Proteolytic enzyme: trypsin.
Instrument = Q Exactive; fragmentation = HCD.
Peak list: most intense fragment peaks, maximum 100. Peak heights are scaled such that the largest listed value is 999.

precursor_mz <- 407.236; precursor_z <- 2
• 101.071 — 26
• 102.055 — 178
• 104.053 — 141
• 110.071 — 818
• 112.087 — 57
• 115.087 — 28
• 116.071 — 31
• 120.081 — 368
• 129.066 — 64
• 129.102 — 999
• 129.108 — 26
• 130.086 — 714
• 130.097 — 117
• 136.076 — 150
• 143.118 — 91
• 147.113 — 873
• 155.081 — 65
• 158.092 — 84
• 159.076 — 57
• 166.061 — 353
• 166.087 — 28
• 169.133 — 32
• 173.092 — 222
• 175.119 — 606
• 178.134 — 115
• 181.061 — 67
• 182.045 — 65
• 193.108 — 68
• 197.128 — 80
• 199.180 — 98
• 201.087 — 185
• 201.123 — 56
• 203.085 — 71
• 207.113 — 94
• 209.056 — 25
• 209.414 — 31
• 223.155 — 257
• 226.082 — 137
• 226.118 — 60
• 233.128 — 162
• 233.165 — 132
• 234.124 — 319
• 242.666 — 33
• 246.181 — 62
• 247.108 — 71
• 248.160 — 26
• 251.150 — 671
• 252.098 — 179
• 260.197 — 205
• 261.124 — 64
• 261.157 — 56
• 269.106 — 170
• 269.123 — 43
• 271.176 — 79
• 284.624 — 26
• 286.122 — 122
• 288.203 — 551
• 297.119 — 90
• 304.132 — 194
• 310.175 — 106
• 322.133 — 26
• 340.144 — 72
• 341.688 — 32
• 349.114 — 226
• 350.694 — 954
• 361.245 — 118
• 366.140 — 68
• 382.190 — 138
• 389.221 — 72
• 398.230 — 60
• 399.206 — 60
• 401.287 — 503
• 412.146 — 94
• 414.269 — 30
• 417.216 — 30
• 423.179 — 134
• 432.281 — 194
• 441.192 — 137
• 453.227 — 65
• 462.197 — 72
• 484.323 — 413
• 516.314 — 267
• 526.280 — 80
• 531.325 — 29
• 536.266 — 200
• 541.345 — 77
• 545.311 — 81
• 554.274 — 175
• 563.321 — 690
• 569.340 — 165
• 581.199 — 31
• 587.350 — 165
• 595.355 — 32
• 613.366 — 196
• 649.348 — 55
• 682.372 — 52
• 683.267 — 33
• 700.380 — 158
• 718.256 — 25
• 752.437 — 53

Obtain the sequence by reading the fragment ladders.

The 2+ precursor ion, m/z 407.236, has neutral mass 812.457 Da.

y ladder (C-terminus first), start = water + proton (19.018):
y1 147.113: +128.095 = K
y2 260.197: +113.084 = L/I
y3 361.245: +101.048 = T
y4 432.281: +71.036 = A
y5 563.321: +131.040 = M
y6 700.380: +137.059 = H
From the last y ion to the intact peptide (MH+): 113.08 = L/I

b ladder as read from the N-terminus, with a proton (1.007) as the base:
b2 251.150: +250.143 = a gap, perhaps H + L/I
b3 382.190: +131.040 = M
b4 453.227: +71.037 = A
b5 554.274: +101.047 = T
From the last b ion to the whole peptide (MH+, less water): 241.18 = a gap, perhaps K + L/I

Peptide matched to the spectrum: LHMATLK, computed mass 812.458 Da. Caveat: nothing in these steps tells L from I.

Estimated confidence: confident
What each peak is: 147.113 [y(1)], 260.197 [y(2)], 361.245 [y(3)], 432.281 [y(4)], 563.321 [y(5)], 700.380 [y(6)], 350.694 [y(6)²⁺], 251.150 [b(2)], 382.190 [b(3)], 453.227 [b(4)], 554.274 [b(5)], 129.102 [y(1)-H2O], 130.086 [y(1)-NH3], 414.269 [y(4)-H2O], 545.311 [y(5)-H2O], 682.372 [y(6)-H2O], 341.688 [y(6)-H2O²⁺], 536.266 [b(5)-H2O], 649.348 [b(6)-H2O], 223.155 [a(2)], 526.280 [a(5)], 398.230 [prec-H2O²⁺], 286.122 [int(MAT-H2O)], 304.132 [int(MAT)], 340.144 [int(HMA)], 417.216 [int(MATL)], 441.192 [int(HMAT)], 104.053 [immonium M], 110.071 [immonium H]